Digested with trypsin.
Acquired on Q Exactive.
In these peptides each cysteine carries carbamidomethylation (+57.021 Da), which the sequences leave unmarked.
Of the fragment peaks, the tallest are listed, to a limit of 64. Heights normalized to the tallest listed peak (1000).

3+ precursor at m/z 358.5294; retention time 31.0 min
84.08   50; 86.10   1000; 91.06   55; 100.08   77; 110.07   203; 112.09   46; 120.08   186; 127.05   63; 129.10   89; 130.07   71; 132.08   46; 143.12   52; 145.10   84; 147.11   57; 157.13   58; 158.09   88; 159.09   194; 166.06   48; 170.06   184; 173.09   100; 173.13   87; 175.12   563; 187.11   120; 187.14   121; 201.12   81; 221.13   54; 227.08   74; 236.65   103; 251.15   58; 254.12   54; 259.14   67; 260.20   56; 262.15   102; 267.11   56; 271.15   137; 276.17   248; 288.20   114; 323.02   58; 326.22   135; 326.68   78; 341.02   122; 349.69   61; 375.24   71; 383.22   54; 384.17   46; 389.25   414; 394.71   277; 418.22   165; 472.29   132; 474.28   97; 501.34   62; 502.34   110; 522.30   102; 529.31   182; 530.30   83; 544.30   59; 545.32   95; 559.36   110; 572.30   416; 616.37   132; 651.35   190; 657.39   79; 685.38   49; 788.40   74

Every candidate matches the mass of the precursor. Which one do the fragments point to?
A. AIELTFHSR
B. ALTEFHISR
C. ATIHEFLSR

C: ATIHEFLSR. Count of matched b and y ions: 2 for A, 5 for B and 8 for C.

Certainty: 99%
Explained peaks: 86.10 immonium L/I, 110.07 immonium H, 112.09 immonium R-NH3, 120.08 immonium F, 145.10 a2, 158.09 y1-NH3, 173.09 b2, 175.12 y1, 262.15 y2, 375.24 y3, 394.71 y6^2, 522.30 y4, 651.35 y5, 788.40 y6